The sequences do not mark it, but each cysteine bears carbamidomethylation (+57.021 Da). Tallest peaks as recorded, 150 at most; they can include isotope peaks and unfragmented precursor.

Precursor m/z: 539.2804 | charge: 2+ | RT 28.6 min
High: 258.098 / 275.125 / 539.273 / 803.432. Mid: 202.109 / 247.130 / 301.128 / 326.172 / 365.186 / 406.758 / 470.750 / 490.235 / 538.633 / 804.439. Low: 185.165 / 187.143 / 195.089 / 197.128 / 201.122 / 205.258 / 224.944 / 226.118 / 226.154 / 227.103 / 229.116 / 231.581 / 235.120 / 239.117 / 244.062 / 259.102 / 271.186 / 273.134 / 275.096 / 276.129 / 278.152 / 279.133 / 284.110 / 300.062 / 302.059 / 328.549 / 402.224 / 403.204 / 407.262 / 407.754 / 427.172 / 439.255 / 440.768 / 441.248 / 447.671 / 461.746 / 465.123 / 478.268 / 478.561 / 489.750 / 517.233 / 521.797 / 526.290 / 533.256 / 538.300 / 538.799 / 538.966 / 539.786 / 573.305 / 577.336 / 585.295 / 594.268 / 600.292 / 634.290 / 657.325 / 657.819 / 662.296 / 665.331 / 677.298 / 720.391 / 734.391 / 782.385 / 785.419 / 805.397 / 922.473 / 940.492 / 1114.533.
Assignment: HHPQ[+0.9840]VLSMK [99%]
Modifications: deamidation on Q4
Molecular formula: C47H76N14O13S
Theoretical neutral mass: 1076.5437 Da
Precursor error: +2.4 ppm
Bond coverage: 6 of 8
From protein: Bifunctional purine biosynthesis protein ATIC (ATIC, P31939)
Position in protein: 469-477
Species: Homo sapiens
Precursor neutral mass: 1076.546 Da
Identified fragments:
803.432  y7
275.125  b2
470.750  y8^2
804.439  y7+i
326.172  internal PQ[+0.9840]V
247.130  a2
365.186  y3
461.746  y8-18^2
940.492  y8
478.268  y4
577.336  y5
657.325  internal PQ[+0.9840]VLSM
439.255  internal PQ[+0.9840]VL
526.290  internal PQ[+0.9840]VLS
227.103  internal PQ[+0.9840]
782.385  b7-18
922.473  y8-18
600.292  b5
402.224  y7^2
278.152  y2
235.120  internal HP
785.419  y7-18
201.122  internal LS
276.129  b2+i
229.116  internal Q[+0.9840]V

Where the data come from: The sample originates from Homo sapiens. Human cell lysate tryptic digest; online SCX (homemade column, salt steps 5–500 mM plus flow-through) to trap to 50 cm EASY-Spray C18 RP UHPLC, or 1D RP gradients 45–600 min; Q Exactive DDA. Recorded for this sample: run type: fraction series; material: cell lysate tryptic digest; method: 2D SCX-RP UHPLC-MS/MS, long gradients; fraction: SCX 500 mM salt step. The peptides result from digestion with trypsin. The peptide ions were fragmented by HCD.